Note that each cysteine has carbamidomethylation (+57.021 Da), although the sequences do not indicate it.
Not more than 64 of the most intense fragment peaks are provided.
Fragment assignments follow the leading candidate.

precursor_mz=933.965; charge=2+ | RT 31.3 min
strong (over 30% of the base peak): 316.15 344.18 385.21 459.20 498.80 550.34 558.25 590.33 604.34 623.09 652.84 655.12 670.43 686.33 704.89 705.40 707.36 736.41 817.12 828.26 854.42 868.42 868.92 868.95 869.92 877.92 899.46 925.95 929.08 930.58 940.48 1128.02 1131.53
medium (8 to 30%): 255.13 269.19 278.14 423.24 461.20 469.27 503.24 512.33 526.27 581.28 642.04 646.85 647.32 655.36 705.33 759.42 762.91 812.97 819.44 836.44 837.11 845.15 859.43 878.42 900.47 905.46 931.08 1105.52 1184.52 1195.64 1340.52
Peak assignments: y2 +HL 269.19, y5 +ADA 526.27, y7 +PL 736.41, y8 +Y 899.46, y11 +PKA 1195.64, y13(2+) +VN 704.89, b3 +(+42.01)-TEA 344.18, b4 +D 459.20, b5 +V 558.25, b10 1131.53, b16(2+) 868.42, b2-H2O 255.13, a3 316.15, b6-NH3 or y12(2+) 655.36, y8+i 900.47
Call: (+42.01)-TEADVNPKAYPLADAHL
Match confidence: 99%
Modified residues: acetylation on the N-terminus
Formula: C83H127N21O28
Explained intensity: 30%
Backbone bonds with an ion: 9 of 16
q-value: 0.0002
Species: Homo sapiens
Order not fixed by the main ion series: T1-A3, P7-A9, P11-L12, A13-A15

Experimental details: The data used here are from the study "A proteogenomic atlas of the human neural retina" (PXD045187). Derived from Homo sapiens. Recorded for this sample: material: neural retina; clinical group: healthy (no visual impairment). Proteolysis: chymotrypsin. Instrument = timsTOF Pro 2. Fragment masses are of low resolution, good to about 0.5 m/z.